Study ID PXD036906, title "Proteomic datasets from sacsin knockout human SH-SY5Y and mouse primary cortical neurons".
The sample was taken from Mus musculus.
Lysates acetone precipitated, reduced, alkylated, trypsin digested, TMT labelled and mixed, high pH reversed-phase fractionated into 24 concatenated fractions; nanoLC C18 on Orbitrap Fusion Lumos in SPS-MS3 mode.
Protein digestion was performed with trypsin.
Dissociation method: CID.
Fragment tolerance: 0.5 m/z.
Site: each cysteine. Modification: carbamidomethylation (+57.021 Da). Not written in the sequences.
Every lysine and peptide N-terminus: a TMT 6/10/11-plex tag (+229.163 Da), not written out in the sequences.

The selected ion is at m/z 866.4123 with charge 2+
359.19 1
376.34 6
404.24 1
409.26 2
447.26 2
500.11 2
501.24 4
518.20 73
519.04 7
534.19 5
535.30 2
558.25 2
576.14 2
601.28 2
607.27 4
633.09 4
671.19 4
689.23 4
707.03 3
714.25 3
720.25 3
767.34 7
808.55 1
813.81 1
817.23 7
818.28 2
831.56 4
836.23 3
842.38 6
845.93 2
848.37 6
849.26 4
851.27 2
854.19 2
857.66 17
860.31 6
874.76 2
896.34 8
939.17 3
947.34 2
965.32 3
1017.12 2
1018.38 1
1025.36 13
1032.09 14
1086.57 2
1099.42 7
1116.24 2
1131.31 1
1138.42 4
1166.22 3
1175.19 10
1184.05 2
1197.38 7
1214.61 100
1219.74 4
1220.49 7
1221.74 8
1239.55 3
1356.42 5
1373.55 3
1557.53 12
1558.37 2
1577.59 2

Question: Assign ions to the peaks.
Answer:
500.11,y4-H2O
518.20,y4
519.04,y4 isotope
633.09,y5
714.25,b4
842.38,b5
857.66,parent-H2O 2+
1099.42,b7
1197.38,b8-NH3
1214.61,b8
1356.42,y11-NH3
1373.55,y11
1557.53,b11
1558.37,b11 isotope

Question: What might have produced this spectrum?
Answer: ENQLQQEDPMDR 99%

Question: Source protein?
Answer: Rab GTPase-activating protein 1-like (Rabgap1l, A6H6A9), residues 798 to 809.